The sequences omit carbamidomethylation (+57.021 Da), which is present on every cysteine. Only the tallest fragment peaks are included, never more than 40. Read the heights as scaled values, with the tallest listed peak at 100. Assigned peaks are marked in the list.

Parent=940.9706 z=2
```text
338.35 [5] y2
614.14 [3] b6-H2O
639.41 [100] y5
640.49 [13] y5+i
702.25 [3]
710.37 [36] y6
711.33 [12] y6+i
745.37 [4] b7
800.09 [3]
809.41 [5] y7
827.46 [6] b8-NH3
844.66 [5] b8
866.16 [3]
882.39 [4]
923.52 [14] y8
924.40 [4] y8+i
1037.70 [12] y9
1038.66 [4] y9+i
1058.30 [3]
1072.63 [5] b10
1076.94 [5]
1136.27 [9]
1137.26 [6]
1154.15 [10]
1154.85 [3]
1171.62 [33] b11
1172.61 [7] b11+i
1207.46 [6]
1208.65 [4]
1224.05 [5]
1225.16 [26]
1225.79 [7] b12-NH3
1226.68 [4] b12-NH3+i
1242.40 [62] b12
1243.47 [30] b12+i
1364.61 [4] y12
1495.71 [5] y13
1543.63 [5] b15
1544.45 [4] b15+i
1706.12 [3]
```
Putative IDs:
1) SGQLMDIVNNVAPGFYR (0.99)
Mods: none | Molecular formula: C83H129N23O25S | Error: +0.8 ppm | Cleavages seen: 9 of 16 | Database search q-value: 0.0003 | Observed mass: 1879.927 Da | Order not fixed by the main ion series: S1-L4, D6-I7, P13-F15, Y16-R17

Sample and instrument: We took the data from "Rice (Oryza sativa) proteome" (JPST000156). Species sampled: Oryza sativa. Experimental condition: material: undifferentiated cultured cells; extract: tryptic digest. The peptides come from proteins digested with trypsin. The mass spectrometer used for acquisition was LTQ Orbitrap. Low-resolution MS/MS; allow 0.5 m/z on fragment masses.